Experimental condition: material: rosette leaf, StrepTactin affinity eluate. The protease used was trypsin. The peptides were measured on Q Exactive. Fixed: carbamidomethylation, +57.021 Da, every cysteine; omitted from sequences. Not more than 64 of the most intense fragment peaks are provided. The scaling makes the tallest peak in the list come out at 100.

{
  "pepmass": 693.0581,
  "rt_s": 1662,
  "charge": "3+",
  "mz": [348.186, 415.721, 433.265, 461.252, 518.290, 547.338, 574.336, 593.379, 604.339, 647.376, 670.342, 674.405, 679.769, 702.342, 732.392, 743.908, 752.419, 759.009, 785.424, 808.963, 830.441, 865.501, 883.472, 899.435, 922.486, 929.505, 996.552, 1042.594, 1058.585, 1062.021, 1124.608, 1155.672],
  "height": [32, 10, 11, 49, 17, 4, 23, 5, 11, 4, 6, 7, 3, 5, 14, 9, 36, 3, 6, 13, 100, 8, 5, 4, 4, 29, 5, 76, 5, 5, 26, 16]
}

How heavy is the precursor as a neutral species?
Neutral mass = 3 × (m/z − 1.00728) = 2076.152 Da.

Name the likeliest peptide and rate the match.
1. (pyro)-QHVIIPNHILVPEAERTK | confident

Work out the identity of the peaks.
y_7²⁺ (415.72), b_4 (461.25), b_9²⁺ (518.29), b_5 (574.34), y_5 (604.34), y_13-NH3²⁺ (743.91), y_13²⁺ (752.42), b_7 (785.42), y_14²⁺ (808.96), y_7 (830.44), y_15²⁺ (865.50), b_8 (922.49), y_8 (929.51), y_9 (1042.59), y_10 (1155.67)

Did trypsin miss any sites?
missed=1; after R16.